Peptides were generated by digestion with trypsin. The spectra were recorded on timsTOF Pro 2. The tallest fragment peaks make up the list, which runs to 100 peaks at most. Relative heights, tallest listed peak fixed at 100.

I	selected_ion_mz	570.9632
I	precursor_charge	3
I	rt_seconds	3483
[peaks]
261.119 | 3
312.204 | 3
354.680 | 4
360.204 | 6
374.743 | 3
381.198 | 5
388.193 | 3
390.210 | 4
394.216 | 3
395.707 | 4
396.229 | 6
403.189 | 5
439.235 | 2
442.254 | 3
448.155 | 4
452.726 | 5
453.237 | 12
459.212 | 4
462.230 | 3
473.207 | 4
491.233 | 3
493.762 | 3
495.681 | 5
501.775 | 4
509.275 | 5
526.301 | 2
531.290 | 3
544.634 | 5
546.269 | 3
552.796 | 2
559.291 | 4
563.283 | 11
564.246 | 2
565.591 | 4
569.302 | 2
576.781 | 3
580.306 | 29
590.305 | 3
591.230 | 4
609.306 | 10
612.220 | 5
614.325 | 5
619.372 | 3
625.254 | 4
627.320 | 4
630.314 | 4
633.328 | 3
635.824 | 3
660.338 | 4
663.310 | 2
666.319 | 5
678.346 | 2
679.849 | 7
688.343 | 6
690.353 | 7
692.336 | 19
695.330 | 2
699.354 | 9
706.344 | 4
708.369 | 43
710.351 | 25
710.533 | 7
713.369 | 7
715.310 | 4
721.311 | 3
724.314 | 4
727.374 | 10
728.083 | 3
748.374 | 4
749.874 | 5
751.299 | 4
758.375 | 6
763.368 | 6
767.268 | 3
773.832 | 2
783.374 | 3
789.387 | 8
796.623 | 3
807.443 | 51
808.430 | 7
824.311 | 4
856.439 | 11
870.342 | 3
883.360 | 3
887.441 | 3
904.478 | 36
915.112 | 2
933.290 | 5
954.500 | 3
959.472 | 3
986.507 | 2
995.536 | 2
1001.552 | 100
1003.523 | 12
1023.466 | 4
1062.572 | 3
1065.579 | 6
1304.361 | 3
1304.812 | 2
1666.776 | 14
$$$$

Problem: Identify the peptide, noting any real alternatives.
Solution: FGKEFTPPVQAAYQK [near certain, 99%]

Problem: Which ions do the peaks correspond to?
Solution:
1001.552: y9
807.443: y7
708.369: y6
904.478: y8
580.306: y5
710.351: b6
692.336: b6-H2O
1003.523: b9
563.283: y5-NH3
609.306: b5
789.387: b7-H2O
509.275: y4
452.726: b8^2+
395.707: y7-NH3^2+
462.230: b4
887.441: b8-NH3
493.762: b9-NH3^2+
986.507: b9-NH3

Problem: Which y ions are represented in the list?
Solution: y4, y5, y6, y7, y8 and y9.

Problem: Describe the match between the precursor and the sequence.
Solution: m/z (calc) = 570.9665; error = -5.8 ppm.